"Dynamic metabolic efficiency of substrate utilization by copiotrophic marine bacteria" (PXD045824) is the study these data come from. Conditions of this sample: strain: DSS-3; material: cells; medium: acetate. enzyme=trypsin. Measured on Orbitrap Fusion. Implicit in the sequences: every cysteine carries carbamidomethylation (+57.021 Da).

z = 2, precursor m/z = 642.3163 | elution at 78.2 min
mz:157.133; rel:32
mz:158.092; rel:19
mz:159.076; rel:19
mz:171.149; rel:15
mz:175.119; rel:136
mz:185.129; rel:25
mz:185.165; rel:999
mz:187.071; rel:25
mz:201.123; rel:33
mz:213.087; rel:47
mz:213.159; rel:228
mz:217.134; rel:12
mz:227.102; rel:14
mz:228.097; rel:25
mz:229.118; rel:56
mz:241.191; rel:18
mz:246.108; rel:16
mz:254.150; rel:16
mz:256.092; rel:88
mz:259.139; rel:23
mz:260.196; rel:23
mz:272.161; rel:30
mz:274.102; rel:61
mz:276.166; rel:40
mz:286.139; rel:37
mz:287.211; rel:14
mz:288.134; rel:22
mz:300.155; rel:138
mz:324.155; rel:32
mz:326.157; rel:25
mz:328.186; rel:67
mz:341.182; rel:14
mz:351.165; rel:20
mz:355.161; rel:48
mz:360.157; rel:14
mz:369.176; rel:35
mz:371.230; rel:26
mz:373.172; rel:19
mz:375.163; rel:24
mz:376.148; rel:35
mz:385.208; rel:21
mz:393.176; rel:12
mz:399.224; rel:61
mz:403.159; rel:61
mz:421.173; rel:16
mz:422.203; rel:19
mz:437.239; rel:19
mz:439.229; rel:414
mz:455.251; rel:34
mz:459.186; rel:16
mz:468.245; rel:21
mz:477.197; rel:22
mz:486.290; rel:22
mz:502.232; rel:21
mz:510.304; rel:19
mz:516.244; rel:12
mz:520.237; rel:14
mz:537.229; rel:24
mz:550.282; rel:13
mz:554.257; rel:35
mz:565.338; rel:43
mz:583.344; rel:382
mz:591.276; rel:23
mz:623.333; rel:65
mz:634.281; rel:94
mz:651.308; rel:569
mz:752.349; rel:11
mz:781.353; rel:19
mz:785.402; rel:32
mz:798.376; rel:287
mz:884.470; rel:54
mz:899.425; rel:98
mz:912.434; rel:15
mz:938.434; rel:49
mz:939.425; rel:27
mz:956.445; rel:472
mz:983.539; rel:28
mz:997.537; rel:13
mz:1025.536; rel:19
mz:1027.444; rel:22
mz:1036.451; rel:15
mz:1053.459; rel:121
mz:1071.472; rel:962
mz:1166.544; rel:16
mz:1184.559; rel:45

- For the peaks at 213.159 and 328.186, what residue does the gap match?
  The gap equals 115.027 and corresponds to aspartate (D), which has a residue mass of 115.027.

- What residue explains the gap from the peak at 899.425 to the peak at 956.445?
  Peak-to-peak difference 57.020; matches glycine (G), residue mass 57.021.

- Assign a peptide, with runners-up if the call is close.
  * VIDGTFPDYTR: almost certain

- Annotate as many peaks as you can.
  a2	185.165
y9	1071.472
y5	651.308
y8	956.445
y3	439.229
y6	798.376
b2	213.159
y1	175.119
y9-H2O	1053.459
y7	899.425
y5-NH3	634.281
int. DGT-H2O	256.092
b3	328.186
int. DGT	274.102
int. ID	229.118
y8-H2O	938.434
int. PD	213.087
y10	1184.559
y2	276.166
int. IDG	286.139
y4	554.257
int. PDY	376.148
int. ID-CO	201.123
y8-NH3	939.425
y5^2+	326.157
y4-NH3	537.229
y2-NH3	259.139
int. PDYT	477.197
b4	385.208
b5-H2O	468.245
y3-NH3	422.203
y1-NH3	158.092
y6-NH3	781.353
int. GT	159.076
y10-H2O	1166.544
int. DGTF	421.173
int. FPD	360.157

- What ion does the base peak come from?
  The identity of the m/z 185.165 peak is a2: the first 2 residues (VI), charge 1+, minus CO.

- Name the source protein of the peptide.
  Beta sliding clamp (dnaN, Q5LWV3, Ruegeria pomeroyi), residues 242 to 252.